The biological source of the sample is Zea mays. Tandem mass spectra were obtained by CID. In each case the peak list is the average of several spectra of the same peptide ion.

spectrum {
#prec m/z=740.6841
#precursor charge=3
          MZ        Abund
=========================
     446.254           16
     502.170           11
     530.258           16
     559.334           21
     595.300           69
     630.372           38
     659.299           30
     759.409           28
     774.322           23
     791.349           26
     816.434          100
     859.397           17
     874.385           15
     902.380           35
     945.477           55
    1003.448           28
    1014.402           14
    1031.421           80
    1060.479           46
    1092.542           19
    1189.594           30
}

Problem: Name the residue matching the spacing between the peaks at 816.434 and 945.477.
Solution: Gap 129.043: glutamate (E), residue mass 129.043.

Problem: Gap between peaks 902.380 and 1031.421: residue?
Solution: For a gap of 129.041, the match is glutamate (E), with residue mass 129.043.

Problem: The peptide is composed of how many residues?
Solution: 20 amino acid residues.

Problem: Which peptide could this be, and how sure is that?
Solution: VN[Deamidated]AMIEDQEPFEGEALLDAK
Match confidence: almost certain

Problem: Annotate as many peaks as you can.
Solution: 446.254 y4, 502.170 int EDQE, 530.258 b5, 559.334 y5, 595.300 y11++, 630.372 y6, 659.299 b6, 759.409 y7, 774.322 b7, 816.434 y8, 874.385 a8, 902.380 b8, 945.477 y9, 1014.402 b9-NH3, 1031.421 b9, 1092.542 y10, 1189.594 y11

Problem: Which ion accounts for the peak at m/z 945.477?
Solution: m/z 945.477 is due to y9, that is, the last 9 residues (EGEALLDAK), charge 1+.

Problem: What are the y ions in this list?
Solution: y4, y5, y6, y7, y8, y9, y10 and y11.

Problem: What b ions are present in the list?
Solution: b5, b6, b7, b8 and b9.